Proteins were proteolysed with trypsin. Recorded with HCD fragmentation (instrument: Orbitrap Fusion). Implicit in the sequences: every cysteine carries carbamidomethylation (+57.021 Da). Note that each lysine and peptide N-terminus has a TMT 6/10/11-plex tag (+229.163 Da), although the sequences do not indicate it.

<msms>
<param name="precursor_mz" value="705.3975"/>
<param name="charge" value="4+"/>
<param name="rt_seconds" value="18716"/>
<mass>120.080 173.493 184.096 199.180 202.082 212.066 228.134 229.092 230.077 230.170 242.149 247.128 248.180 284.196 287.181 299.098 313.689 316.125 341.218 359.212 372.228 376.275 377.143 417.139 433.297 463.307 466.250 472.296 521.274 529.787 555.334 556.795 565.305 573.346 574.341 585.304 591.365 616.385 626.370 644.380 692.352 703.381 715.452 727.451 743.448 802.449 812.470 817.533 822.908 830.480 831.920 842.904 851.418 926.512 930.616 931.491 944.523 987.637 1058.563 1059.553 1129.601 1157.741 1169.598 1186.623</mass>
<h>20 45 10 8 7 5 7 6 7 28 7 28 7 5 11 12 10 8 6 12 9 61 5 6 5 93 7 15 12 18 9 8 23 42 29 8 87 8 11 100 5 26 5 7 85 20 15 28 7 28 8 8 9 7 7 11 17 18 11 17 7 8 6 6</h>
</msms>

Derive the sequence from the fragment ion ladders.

The neutral mass is 2817.561 Da for the 4+ precursor at m/z 705.3975.

Beginning at water plus a proton (19.018), read the y ions from the C-terminus:
y1 376.275: +357.257 = K(+229.16)
y2 463.307: +87.032 = S
y3 591.365: +128.058 = Q
y5 817.533: +226.168 = maybe L/I + L/I
y6 930.616: +113.083 = L/I
y7 987.637: +57.021 = G
y9 1157.741: +170.104 = a gap (could be A + V, or G + L/I, in either order)
MH+ minus the last y ion: 1660.83 = a gap that this step does not resolve

Reading the b ions from the N-terminus, with a proton (1.007) as the start:
b1 359.212: +358.205 = E with the terminal +229.16
b2 472.296: +113.084 = L/I
b3 573.346: +101.050 = T
b4 644.380: +71.034 = A
b5 743.448: +99.068 = V
b6 830.480: +87.032 = S
b7 944.523: +114.043 = N
b8 1058.563: +114.040 = N
b9 1129.601: +71.038 = A
b10 1186.623: +57.022 = G

Given the precursor mass, the b ion at 1186.623 and the y ion at 1157.741 break bonds that are 475.21 apart: a gap that this step does not resolve

Reading, N- to C-terminus: ELTAVSNNAG[475.21 Da][170.104 Da]GL[226.168 Da]QSK (unresolved stretches are given as masses). Each L may be isoleucine.

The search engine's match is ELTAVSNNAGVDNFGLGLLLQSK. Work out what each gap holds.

475.21 = VDNF (calculated 475.207)
170.104 = GL (calculated 170.106)
226.168 = LL (calculated 226.168)
The peptide's calculated mass is 2817.564 Da.

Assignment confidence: confident
Assignments: 376.275 (y1+) | 463.307 (y2+) | 591.365 (y3+) | 817.533 (y5+) | 930.616 (y6+) | 987.637 (y7+) | 1157.741 (y9+) | 359.212 (b1+) | 472.296 (b2+) | 573.346 (b3+) | 644.380 (b4+) | 743.448 (b5+) | 830.480 (b6+) | 944.523 (b7+) | 1058.563 (b8+) | 1129.601 (b9+) | 1186.623 (b10+) | 574.341 (y3-NH3+) | 287.181 (y3-H2O++) | 555.334 (b3-H2O+) | 626.370 (b4-H2O+) | 812.470 (b6-H2O+) | 926.512 (b7-H2O+) | 1169.598 (b10-NH3+) | 616.385 (a4+) | 715.452 (a5+) | 202.082 (internal SN) | 228.134 (internal AGV) | 229.092 (internal NN) | 230.077 (internal DN) | 242.149 (internal LQ) | 284.196 (internal LGL) | 316.125 (internal SNN) | 341.218 (internal GLGL) | 377.143 (internal DNF) | 120.080 (F immonium) | 230.170 (intact tag)